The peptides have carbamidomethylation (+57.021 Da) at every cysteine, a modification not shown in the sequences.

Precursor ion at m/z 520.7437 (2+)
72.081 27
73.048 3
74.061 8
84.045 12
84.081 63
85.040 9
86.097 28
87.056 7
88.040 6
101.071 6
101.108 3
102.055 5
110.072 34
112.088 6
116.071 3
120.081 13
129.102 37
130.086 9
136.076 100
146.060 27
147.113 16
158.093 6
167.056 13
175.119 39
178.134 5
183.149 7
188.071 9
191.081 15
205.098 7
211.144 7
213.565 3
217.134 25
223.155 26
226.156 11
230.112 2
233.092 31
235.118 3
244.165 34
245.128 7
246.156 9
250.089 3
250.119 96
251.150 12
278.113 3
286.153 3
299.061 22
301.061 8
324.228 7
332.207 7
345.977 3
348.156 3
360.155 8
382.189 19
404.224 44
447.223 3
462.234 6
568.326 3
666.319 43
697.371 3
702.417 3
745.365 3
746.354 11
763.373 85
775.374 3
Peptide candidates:
1. NYPFDTQR | 90%
Mods: none; Theoretical neutral mass: 1039.4723 Da; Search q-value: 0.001; Protein: ABC-type branched-chain amino acid transport system, substrate-binding protein (SAMN04488557_3516, A0A1I7NU19); Protein positions: 518-525; Measured neutral mass: 1039.473 Da; Order not fixed by the main ion series: N1-Y2, F4-D5, T6-Q7
Peak identities:
m/z 175.119: y1
m/z 404.224: y3
m/z 666.319: y5
m/z 763.373: y6
m/z 382.189: y6(2+)
m/z 278.113: b2
m/z 158.093: y1-NH3
m/z 286.153: y2-NH3
m/z 745.365: y6-H2O
m/z 87.056: a1
m/z 250.119: a2
m/z 217.134: int(PF-CO)
m/z 230.112: int(TQ)
m/z 245.128: int(PF)
m/z 360.155: int(PFD)
m/z 74.061: immonium T
m/z 84.045: immonium Q-NH3
m/z 88.040: immonium D
m/z 101.071: immonium Q
m/z 112.088: immonium R-NH3
m/z 120.081: immonium F
m/z 136.076: immonium Y

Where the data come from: The sample under study is from Hyphomicrobium sp. MC8b. Recorded for this sample: strain: MC8b; material: cells; medium: mineral minimal medium; time: exponential phase; genome: PRJEB40967. For digestion, trypsin was used. Data acquired on Q Exactive HF.